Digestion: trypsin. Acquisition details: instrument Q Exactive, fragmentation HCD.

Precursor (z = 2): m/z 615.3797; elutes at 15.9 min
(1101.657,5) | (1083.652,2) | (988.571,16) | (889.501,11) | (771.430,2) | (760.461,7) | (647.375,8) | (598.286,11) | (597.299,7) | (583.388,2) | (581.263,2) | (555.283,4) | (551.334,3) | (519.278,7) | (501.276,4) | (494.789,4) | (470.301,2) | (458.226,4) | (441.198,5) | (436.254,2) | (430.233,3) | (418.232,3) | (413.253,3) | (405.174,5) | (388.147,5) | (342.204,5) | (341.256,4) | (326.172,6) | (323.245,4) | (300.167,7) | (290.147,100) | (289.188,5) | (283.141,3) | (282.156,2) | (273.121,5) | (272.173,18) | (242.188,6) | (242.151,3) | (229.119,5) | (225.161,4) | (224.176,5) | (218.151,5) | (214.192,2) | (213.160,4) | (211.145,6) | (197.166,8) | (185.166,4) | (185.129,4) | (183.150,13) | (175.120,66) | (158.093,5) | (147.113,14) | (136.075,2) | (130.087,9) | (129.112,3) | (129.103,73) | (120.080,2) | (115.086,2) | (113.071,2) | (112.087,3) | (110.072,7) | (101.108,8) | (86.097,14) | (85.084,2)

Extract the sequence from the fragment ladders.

The precursor has m/z 615.3797 and charge 2+, which gives a neutral mass of 1228.745 Da.

Here is the y series, read from the C-terminus and starting from water plus a proton (19.018):
y1 147.113: +128.095 = K
y2 218.151: +71.038 = A
y3 289.188: +71.037 = A
y4 418.232: +129.044 = E
y5 519.278: +101.046 = T
y6 647.375: +128.097 = K
y7 760.461: +113.086 = L/I
y8 889.501: +129.040 = E
y9 988.571: +99.070 = V
y10 1101.657: +113.086 = L/I
Last y ion to MH+: 128.10 = K

The b-ion series, read from the N-terminus, with a start of 1.007 (one proton):
b2 242.188: +241.181 = possibly K + L/I (order not shown)
b3 341.256: +99.068 = V
b4 470.301: +129.045 = E
b5 583.388: +113.087 = L/I
b 1083.652: +500.264 = a stretch of undetermined residues
Gap between the last b ion and the whole peptide (MH+, less water): 128.09 = K

For the matched peptide, KLVEIKTEAAK, the calculated mass is 1228.739 Da. Caveat: nothing in these steps tells L from I.

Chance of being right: 99%
Peak annotations: 86.10 imm. L/I | 101.11 a1 | 129.10 y1-H2O | 130.09 y1-NH3 | 147.11 y1 | 214.19 a2 | 218.15 y2 | 224.18 b2-H2O | 225.16 b2-NH3 | 242.19 b2 | 289.19 y3 | 323.25 b3-H2O | 341.26 b3 | 342.20 int(LVE) | 418.23 y4 | 430.23 int(KTEA) | 436.25 y8-H2O²⁺ | 470.30 b4 | 494.79 y9²⁺ | 519.28 y5 | 551.33 y10²⁺ | 583.39 b5 | 647.38 y6 | 760.46 y7 | 889.50 y8 | 988.57 y9 | 1083.65 b10 | 1101.66 y10